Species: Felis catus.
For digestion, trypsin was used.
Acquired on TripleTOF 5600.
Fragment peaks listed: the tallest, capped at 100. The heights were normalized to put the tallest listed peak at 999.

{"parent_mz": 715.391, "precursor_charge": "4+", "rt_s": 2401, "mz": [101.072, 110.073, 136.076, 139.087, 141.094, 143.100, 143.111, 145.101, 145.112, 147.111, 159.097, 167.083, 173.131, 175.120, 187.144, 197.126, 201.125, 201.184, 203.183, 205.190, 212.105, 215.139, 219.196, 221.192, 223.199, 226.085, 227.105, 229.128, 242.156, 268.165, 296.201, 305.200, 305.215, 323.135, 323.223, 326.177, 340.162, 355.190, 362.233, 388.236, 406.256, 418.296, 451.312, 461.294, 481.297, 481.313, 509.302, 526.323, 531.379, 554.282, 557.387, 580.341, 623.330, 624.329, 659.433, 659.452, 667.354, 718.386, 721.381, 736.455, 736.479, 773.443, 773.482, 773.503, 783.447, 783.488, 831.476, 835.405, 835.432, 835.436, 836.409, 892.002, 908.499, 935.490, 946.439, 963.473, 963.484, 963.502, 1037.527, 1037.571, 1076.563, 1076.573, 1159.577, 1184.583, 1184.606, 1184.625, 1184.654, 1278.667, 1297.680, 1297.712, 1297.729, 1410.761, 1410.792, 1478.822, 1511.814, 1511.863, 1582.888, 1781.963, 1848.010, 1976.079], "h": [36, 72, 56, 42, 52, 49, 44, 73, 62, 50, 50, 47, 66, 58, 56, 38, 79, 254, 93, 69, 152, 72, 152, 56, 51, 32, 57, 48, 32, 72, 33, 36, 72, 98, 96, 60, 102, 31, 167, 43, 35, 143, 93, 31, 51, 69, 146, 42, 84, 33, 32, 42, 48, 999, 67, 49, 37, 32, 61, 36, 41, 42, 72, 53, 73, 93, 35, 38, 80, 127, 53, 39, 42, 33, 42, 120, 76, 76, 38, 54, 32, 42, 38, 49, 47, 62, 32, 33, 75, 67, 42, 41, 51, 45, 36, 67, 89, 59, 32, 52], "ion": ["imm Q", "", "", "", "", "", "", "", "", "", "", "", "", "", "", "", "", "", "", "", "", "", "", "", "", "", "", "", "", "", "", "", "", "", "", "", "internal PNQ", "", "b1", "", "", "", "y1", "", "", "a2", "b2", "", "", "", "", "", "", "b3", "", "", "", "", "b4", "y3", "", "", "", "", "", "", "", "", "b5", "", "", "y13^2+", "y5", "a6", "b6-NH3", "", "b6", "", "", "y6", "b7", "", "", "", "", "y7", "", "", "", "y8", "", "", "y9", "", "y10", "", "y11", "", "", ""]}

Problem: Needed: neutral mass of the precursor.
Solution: Using (m/z − 1.00728) × 4, the mass is 2857.535 Da.

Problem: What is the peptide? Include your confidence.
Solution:
- (itraq8)-GFDPNQLTVATLLFEGDREK(itraq8) - 99%

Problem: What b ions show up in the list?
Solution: b1, b2, b3, b4, b5, b6 and b7.

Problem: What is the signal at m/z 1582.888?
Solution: Peak m/z 1582.888 -> y11: the last 11 residues (ATLLFEGDREK), charge 1+.